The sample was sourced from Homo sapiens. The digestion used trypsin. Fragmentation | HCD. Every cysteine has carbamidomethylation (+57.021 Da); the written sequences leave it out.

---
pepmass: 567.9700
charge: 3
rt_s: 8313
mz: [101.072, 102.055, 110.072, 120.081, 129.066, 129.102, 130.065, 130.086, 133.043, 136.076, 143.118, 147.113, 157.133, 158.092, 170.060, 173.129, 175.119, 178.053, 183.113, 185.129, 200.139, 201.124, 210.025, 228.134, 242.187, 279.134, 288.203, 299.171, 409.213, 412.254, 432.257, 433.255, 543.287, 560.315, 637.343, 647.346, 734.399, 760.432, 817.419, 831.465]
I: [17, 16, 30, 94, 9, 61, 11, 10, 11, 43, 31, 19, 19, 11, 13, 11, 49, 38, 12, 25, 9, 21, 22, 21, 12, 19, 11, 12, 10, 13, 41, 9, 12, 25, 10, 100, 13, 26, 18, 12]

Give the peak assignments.
y1 at 175.119; y2 at 288.203; y4 at 432.257; y5 at 560.315; y6 at 647.346; y7 at 760.432; y8 at 831.465; b2 at 185.129; b4 at 412.254; y1-NH3 at 158.092; y5-NH3 at 543.287; a2 at 157.133; internal ALN at 299.171; Q immonium at 101.072; E immonium at 102.055; C(cam) immonium at 133.043

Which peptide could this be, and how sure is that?
IALNLEGCALSQGSLR [high, 99%]

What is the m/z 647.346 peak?
mz=647.346; ion=y6; description=the last 6 residues (SQGSLR), charge 1+

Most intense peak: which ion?
The ion at m/z 647.346 is y6, corresponding to the last 6 residues (SQGSLR), charge 1+.